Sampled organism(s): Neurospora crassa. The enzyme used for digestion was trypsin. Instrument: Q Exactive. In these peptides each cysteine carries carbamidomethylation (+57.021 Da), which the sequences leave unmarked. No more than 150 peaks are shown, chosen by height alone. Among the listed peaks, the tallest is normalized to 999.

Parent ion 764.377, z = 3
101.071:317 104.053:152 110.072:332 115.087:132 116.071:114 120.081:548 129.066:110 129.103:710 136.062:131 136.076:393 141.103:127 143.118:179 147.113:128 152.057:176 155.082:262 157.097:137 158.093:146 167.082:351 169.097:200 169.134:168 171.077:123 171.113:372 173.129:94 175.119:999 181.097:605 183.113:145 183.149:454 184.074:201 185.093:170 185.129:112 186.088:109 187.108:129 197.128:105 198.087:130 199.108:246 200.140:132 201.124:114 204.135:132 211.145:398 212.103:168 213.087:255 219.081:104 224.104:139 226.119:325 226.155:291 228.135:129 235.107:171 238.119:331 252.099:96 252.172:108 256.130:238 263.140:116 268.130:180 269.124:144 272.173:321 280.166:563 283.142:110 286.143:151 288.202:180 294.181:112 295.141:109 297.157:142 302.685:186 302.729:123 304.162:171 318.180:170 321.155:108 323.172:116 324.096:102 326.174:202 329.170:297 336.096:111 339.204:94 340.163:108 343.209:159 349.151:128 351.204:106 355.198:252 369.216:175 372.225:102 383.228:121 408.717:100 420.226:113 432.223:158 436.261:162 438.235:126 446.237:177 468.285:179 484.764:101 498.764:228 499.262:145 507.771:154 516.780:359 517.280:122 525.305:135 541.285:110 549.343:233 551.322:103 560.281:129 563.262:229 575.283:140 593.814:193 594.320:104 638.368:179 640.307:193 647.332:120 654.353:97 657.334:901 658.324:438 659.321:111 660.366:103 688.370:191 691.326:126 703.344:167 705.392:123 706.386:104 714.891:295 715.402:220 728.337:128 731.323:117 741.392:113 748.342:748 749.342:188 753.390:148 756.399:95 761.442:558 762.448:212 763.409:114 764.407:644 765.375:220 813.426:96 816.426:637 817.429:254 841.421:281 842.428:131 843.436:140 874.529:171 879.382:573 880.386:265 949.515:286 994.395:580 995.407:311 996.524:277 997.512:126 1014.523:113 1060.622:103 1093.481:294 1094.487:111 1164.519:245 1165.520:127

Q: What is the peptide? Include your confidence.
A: IPSAVGYQPTLAVDMGQMQER
Estimated confidence: 0.99
Next best: none in contention

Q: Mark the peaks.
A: 101.071 -> immonium Q | 104.053 -> immonium M | 136.076 -> immonium Y | 158.093 -> y1-17 | 175.119 -> y1 | 183.149 -> a2 | 211.145 -> b2 | 228.135 -> internal-AVG | 238.119 -> internal-PSA-18 | 256.130 -> internal-PSA | 280.166 -> b3-18 | 286.143 -> internal-AVD | 304.162 -> y2 | 349.151 -> internal-GYQ | 351.204 -> b4-18 | 355.198 -> internal-PSAV | 369.216 -> b4 | 383.228 -> internal-PTLA | 432.223 -> y3 | 468.285 -> b5 | 525.305 -> b6 | 563.262 -> y4 | 575.283 -> internal-PSAVGY | 688.370 -> b7 | 691.326 -> y5 | 731.323 -> y6-17 | 748.342 -> y6 | 749.342 -> y6 13C | 816.426 -> b8 | 817.429 -> b8 13C | 879.382 -> y7 | 880.386 -> y7 13C | 996.524 -> b10-18 | 997.512 -> b10-17 | 1014.523 -> b10 | 1093.481 -> y9 | 1094.487 -> y9 13C | 1164.519 -> y10 | 1165.520 -> y10 13C

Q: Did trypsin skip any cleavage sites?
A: No, none.

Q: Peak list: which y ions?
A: y1, y2, y3, y4, y5, y6, y7, y9 and y10.

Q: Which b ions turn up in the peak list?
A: b2, b4, b5, b6, b7, b8 and b10.